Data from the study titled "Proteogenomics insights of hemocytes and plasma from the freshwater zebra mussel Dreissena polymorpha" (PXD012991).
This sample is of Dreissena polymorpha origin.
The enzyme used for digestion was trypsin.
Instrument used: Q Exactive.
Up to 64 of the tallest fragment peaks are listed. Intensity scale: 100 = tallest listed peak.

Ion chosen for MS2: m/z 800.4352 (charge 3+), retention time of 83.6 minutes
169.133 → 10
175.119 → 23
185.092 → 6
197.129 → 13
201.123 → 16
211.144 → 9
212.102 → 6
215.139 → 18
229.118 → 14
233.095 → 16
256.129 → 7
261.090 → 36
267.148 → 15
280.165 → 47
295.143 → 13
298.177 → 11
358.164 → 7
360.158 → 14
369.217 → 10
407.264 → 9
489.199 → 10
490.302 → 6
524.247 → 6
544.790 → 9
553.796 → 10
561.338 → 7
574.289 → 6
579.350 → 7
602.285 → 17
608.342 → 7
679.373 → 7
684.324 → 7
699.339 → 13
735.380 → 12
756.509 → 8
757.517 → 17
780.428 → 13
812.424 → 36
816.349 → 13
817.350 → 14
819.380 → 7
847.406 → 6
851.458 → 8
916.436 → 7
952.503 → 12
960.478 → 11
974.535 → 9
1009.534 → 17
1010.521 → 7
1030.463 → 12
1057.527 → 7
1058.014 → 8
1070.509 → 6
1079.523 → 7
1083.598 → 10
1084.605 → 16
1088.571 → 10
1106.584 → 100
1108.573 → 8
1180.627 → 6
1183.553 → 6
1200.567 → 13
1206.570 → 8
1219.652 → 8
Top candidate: MEVELPLPVTALPGTATANAYIK (very strong, 99%)
Modified residues: none
Protein: Alpha-2-macroglobulin domain-containing protein (DPMN_187017, A0A9D4DPQ8)
Position in protein: 577-599
Species: Dreissena polymorpha
Stretches of unproven order: M1-E2, P8-A11, N19-K23
Assignments:
mz,ion
169.13,int PV-CO
197.13,int PV
201.12,int VT
211.14,int LP
229.12,int EV
233.10,a2
256.13,int PGT
261.09,b2
280.17,int PVT-H2O
298.18,int PVT
360.16,b3
407.26,int PLPV
489.20,b4
544.79,y11-H2O++
553.80,y11++
574.29,a5
579.35,int PLPVTA
602.29,b5
608.34,y5
679.37,y6
699.34,b6
780.43,y7
812.42,b7
851.46,y8
952.50,y9
1009.53,y10
1088.57,y11-H2O
1106.58,y11
1180.63,b11
1219.65,y12